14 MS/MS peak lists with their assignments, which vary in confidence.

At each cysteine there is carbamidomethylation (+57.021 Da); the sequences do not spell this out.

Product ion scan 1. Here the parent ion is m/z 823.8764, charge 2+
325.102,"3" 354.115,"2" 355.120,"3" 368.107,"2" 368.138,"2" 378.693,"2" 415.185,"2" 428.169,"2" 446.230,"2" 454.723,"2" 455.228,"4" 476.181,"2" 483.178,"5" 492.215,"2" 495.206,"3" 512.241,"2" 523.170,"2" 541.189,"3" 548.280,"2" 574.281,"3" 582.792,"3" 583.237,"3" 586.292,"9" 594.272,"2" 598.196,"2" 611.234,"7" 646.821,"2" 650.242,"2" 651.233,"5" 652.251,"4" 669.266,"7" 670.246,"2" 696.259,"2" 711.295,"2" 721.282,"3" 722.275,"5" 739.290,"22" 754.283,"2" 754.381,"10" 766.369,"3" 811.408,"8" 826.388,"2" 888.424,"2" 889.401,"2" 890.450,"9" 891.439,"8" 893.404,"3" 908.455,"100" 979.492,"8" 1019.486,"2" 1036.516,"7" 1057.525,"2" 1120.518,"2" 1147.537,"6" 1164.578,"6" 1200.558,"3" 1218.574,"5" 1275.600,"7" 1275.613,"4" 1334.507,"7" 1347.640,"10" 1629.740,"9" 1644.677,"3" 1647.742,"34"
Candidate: DGE(-h2o)AGAQGAPGPAGPAGER (very weak); D(-h2o)GEAGAQGAPGPAGPAGER (very weak)
These differ only in where the modification sits.
Ions assigned, taking the likeliest candidate: 355.120 b4; 483.178 b6; 512.241 y5-NH3; 574.281 y13-NH3++; 582.792 y13++; 586.292 y6; 611.234 b7; 646.821 y15++; 650.242 b8-H2O; 651.233 b8-NH3; 721.282 b9-H2O; 722.275 b9-NH3; 739.290 b9; 754.381 y8; 766.369 y18++; 811.408 y9; 890.450 y10-H2O; 891.439 y10-NH3; 908.455 y10; 979.492 y11; 1019.486 y12-NH3; 1036.516 y12; 1147.537 y13-NH3; 1164.578 y13; 1218.574 y14-NH3; 1275.613 y15-NH3

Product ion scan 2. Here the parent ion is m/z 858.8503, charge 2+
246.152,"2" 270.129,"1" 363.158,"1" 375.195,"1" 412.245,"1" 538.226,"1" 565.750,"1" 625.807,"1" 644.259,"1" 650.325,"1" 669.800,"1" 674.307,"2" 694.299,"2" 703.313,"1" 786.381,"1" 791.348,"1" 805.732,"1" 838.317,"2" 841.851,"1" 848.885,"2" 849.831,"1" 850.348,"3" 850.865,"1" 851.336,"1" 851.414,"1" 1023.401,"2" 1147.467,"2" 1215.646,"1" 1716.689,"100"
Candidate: VIENTDGSEEEMDAR with a sodium ion in place of a proton (+21.982 Da) (unlocalised) (weak)
Ions assigned: 246.152 y2; 694.299 b6; 850.348 p-NH3++; 1023.401 y9; 1716.689 p

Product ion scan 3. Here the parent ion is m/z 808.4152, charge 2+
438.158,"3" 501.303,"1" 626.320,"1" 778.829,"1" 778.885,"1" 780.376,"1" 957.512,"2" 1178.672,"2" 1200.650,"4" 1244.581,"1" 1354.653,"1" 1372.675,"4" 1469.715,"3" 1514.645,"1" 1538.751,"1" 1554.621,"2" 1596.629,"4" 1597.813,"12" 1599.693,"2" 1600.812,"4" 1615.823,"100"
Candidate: EATNPPIIQEEKPK with a sodium ion in place of a proton (+21.982 Da); the site is not settled (weak)
Ions assigned: 438.158 b4; 501.303 y4; 1178.672 y10; 1244.581 b11; 1354.653 b12-H2O; 1372.675 b12; 1469.715 b13; 1615.823 p

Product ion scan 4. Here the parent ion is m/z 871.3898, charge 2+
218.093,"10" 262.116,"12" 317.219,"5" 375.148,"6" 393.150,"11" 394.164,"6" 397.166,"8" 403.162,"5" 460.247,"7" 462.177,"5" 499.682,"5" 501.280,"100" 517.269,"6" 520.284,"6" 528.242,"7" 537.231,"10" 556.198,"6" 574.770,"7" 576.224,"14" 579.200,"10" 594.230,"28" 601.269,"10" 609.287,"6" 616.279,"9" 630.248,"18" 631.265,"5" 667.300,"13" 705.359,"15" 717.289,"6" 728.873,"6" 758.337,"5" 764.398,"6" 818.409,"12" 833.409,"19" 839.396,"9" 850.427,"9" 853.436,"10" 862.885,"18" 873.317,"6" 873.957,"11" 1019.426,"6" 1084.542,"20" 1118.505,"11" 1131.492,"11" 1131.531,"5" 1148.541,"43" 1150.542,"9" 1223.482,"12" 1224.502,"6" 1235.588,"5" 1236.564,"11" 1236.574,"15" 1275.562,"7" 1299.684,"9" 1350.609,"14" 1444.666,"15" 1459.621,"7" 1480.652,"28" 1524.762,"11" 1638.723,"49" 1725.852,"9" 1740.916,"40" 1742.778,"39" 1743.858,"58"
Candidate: NFMNSPM(ox)AQADW(ox)VAK (moderate); NFMNSP(ox)MAQADW(ox)VAK (very weak)
These differ only in where the modification sits.
Ions assigned, taking the likeliest candidate: 262.116 b2; 317.219 y3; 375.148 b3-H2O; 403.162 internal SPM(ox)A; 501.280 y4-H2O; 574.770 y10++; 576.224 b5-H2O; 594.230 b5; 609.287 y11-H2O++; 705.359 y6; 833.409 y7; 862.885 p-NH3++; 1019.426 b9-H2O; 1084.542 y10-CH4SO; 1131.531 y10-NH3; 1148.541 y10; 1223.482 b11; 1235.588 y11; 1480.652 y13

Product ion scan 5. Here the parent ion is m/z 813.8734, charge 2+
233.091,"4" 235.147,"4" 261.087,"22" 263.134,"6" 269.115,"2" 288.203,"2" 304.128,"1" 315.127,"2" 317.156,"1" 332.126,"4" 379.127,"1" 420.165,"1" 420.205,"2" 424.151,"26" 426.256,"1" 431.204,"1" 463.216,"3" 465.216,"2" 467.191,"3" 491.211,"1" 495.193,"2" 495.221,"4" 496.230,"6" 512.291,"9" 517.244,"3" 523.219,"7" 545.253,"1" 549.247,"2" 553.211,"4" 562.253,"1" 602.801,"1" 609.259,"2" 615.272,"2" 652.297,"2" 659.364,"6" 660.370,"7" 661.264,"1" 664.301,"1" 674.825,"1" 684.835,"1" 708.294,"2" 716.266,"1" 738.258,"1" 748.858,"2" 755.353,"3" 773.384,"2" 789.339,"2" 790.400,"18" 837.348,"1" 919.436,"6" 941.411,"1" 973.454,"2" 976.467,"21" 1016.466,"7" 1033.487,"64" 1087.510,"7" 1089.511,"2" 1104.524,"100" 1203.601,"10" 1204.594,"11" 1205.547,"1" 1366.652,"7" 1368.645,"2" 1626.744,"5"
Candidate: MEYVAGGEMFSHLR (very strong)
Ions assigned: 233.091 a2; 261.087 b2; 288.203 y2; 315.127 internal AGGE; 424.151 b3; 463.216 internal EYVA; 495.193 internal EMFS; 512.291 y4; 517.244 y9++; 523.219 b4; 659.364 y5; 661.264 b12-H2O++; 674.825 y12-H2O++; 708.294 b7; 773.384 y6-NH3; 790.400 y6; 837.348 b8; 919.436 y7; 976.467 y8; 1016.466 y9-NH3; 1033.487 y9; 1087.510 y10-NH3; 1104.524 y10; 1203.601 y11; 1204.594 y11 M+1; 1366.652 y12; 1626.744 p

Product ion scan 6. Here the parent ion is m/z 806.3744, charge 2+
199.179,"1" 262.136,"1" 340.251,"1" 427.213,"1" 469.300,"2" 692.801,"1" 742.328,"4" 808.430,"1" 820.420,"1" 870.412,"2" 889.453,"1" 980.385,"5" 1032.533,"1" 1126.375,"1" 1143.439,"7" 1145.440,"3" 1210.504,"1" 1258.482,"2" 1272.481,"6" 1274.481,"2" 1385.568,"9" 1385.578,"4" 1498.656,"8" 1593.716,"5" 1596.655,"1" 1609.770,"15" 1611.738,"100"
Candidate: LLLEYTDTSYEDK with a sodium ion in place of a proton (+21.982 Da) (unlocalised) (strong)
Ions assigned: 199.179 a2; 262.136 y2; 469.300 b4; 742.328 y6; 870.412 b7; 980.385 y8; 1143.439 y9; 1272.481 y10; 1385.568 y11; 1498.656 y12; 1611.738 p

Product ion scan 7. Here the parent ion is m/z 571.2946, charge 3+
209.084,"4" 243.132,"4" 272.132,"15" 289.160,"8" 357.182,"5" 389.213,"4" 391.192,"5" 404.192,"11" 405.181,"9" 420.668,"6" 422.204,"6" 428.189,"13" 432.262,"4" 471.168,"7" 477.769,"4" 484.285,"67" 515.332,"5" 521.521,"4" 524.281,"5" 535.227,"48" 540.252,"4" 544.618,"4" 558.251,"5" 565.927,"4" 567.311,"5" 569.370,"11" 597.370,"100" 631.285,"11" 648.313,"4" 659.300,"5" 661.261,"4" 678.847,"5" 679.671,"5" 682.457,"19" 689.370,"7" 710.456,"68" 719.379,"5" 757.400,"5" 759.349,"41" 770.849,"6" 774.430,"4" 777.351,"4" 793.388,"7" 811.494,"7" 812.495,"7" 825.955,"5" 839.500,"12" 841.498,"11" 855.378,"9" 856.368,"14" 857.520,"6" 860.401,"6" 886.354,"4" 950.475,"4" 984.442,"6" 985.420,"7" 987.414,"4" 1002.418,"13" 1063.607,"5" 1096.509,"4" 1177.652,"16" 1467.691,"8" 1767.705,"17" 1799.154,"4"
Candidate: IRVDILENQ(-nh3)LMDNR (weak); IRVDILEN(-nh3)QLMDNR (very weak)
These differ only in where the modification sits.
Ions assigned, taking the likeliest candidate: 243.132 internal LE; 272.132 y2-NH3; 289.160 y2; 404.192 y3; 428.189 y7-H2O++; 484.285 b4; 524.281 b9-NH3++; 535.227 y4; 558.251 y9++; 597.370 b5; 631.285 y5-NH3; 648.313 y5; 682.457 a6; 710.456 b6; 759.349 y6; 839.500 b7; 855.378 y7-H2O; 856.368 y7-NH3; 985.420 y8-NH3; 1002.418 y8; 1177.652 b10

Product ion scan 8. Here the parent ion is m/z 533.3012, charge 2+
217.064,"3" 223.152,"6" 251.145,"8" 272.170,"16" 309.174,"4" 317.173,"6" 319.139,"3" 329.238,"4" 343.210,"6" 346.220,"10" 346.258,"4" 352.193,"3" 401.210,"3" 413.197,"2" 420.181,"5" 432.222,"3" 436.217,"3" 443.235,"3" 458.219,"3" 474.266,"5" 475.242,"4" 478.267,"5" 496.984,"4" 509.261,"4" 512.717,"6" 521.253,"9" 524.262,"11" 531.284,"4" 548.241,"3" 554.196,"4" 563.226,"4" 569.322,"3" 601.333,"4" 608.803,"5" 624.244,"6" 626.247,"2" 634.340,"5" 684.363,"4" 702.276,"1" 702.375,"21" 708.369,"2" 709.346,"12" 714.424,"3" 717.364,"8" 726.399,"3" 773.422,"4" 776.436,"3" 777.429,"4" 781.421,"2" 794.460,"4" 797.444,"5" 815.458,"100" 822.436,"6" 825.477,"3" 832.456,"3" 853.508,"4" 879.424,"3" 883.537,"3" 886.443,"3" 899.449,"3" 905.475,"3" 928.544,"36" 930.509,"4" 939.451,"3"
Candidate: HLITLSEPR (very strong)
Ions assigned: 223.152 a2; 272.170 y2; 346.220 b3-H2O; 401.210 y3; 601.333 y5; 684.363 y6-H2O; 702.375 y6; 776.436 b7-H2O; 797.444 y7-H2O; 815.458 y7; 928.544 y8

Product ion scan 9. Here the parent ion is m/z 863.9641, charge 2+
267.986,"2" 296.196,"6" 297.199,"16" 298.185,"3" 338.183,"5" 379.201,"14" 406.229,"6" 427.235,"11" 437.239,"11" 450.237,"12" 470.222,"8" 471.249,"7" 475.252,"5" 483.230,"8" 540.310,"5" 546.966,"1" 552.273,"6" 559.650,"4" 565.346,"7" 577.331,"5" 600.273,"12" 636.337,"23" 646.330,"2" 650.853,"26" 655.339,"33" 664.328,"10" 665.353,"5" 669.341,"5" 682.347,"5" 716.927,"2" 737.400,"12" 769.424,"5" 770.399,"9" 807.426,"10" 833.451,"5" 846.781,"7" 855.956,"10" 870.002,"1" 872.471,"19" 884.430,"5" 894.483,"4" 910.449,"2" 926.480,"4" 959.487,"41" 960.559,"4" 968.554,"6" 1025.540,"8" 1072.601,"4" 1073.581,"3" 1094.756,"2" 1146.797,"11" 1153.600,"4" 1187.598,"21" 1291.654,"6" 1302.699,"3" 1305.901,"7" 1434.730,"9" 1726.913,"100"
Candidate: (+26)-LGVMIDLSHVSVATMK (weak)
Ions assigned: 296.196 b3; 338.183 internal LSH; 379.201 y3; 427.235 b4; 450.237 y4; 471.249 y9-H2O++; 636.337 y6; 650.853 y12++; 655.339 b6; 872.471 y8; 959.487 y9; 1072.601 y10; 1073.581 b10-H2O; 1187.598 y11; 1726.913 p

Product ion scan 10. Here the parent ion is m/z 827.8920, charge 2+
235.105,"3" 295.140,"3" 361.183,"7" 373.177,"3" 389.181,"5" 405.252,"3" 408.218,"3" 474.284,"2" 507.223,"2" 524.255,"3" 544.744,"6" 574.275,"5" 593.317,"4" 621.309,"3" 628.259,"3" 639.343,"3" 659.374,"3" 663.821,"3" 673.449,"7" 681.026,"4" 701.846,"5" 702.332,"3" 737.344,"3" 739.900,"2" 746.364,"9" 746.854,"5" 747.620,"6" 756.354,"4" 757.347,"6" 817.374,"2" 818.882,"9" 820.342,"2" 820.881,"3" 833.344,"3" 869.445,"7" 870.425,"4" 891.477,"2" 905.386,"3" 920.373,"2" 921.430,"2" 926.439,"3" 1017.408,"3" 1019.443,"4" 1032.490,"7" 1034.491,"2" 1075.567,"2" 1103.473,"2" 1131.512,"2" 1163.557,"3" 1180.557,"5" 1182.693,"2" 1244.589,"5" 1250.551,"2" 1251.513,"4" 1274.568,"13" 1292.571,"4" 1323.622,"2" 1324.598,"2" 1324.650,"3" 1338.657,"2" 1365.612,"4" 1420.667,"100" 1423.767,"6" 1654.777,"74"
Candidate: YAPSGFYIASGDISGK with a sodium ion in place of a proton (+21.982 Da) (unlocalised) (weak)
Ions assigned: 235.105 b2; 389.181 internal PSGF; 701.846 y14-H2O++; 702.332 y14-NH3++; 737.344 y15-H2O++; 746.364 y15++; 756.354 y8; 818.882 p-H2O++; 869.445 y9; 1032.490 y10; 1251.513 b12; 1323.622 y13; 1420.667 y14; 1654.777 p

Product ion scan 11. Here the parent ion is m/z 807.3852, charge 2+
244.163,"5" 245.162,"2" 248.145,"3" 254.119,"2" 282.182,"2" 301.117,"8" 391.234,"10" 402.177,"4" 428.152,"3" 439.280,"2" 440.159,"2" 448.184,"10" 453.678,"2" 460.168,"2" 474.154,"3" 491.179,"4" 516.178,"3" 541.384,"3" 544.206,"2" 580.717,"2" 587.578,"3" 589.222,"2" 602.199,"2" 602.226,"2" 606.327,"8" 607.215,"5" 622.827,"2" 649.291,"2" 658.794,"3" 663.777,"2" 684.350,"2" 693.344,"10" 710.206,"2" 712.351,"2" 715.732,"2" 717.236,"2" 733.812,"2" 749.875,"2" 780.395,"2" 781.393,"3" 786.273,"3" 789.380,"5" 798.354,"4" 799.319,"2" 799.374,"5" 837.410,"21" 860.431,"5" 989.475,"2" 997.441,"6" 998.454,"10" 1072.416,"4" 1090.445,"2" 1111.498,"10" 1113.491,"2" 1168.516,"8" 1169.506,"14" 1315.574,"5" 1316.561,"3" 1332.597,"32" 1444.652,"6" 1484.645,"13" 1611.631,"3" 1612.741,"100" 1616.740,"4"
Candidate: PAIPSCQADSGLQNR (weak)
Ions assigned: 282.182 b3; 789.380 y7; 860.431 y8; 1315.574 y12-NH3; 1332.597 y12

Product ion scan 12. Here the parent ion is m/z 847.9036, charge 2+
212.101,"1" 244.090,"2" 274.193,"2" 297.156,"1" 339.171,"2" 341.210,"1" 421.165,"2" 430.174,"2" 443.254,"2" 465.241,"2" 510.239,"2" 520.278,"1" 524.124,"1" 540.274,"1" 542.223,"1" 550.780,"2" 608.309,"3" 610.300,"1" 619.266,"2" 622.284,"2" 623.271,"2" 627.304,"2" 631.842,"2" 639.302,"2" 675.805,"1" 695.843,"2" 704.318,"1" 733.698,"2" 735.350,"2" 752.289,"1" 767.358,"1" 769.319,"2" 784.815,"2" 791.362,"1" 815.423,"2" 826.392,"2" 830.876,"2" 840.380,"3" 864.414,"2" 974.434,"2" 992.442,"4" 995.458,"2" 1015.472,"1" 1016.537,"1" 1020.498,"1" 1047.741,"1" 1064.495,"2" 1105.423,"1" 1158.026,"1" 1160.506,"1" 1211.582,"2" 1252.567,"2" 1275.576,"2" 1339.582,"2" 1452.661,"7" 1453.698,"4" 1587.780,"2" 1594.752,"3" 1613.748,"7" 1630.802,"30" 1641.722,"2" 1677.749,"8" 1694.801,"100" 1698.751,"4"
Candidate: LEQGQAIDDLM(ox)PAQK plus a sodium ion in place of a proton (+21.982 Da), site not determined (very weak)
Ions assigned: 443.254 y4; 627.304 b6; 791.362 y14++; 840.380 y7; 974.434 b9-H2O; 992.442 b9; 1252.567 b11; 1452.661 y13

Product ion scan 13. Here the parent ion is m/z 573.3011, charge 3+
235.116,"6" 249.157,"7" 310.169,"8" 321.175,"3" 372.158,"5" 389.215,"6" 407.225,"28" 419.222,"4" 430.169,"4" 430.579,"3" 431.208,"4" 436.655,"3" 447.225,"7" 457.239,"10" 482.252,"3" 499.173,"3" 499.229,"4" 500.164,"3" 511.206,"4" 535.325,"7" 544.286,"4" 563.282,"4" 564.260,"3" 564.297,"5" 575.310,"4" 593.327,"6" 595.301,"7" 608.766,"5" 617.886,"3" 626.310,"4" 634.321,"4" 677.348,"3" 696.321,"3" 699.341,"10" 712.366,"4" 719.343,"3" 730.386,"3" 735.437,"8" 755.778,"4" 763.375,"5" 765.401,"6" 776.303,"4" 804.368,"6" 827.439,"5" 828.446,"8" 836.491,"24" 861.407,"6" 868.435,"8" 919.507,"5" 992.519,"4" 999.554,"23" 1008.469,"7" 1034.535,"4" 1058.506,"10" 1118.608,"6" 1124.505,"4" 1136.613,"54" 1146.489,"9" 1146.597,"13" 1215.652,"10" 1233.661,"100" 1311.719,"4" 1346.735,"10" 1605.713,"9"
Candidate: (pyro)-EPYIPHYTSLKPYK (moderate)
Ions assigned: 372.158 b3; 389.215 y3-H2O; 407.225 y3; 499.229 internal PHYT; 535.325 y4; 699.341 internal PHYTSL; 719.343 b6; 735.437 y6; 836.491 y7; 999.554 y8; 1118.608 y9-H2O; 1136.613 y9; 1215.652 y10-H2O; 1233.661 y10; 1346.735 y11

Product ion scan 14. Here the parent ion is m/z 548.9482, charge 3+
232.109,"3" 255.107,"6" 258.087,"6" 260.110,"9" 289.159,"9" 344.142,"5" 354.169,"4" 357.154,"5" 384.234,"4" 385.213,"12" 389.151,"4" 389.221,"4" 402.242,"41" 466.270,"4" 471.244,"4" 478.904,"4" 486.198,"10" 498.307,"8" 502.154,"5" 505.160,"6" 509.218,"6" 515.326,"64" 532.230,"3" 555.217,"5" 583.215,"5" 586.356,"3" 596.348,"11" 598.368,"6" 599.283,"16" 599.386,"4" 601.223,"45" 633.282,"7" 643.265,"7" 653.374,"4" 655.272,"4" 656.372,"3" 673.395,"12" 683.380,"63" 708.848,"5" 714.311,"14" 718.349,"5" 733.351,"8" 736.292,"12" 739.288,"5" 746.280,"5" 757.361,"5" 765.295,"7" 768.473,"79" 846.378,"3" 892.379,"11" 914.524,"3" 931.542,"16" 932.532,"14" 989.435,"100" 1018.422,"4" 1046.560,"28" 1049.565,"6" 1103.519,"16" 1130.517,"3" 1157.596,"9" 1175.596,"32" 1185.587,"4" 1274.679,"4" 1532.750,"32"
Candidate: no reliable match

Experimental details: The sample is from Mus musculus. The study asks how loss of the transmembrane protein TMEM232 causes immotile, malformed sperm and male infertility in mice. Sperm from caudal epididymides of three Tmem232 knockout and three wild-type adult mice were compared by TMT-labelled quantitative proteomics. Protein digestion was performed with trypsin. Instrument | timsTOF Pro. Charge deconvolution was applied to those fragments whose charge was readable.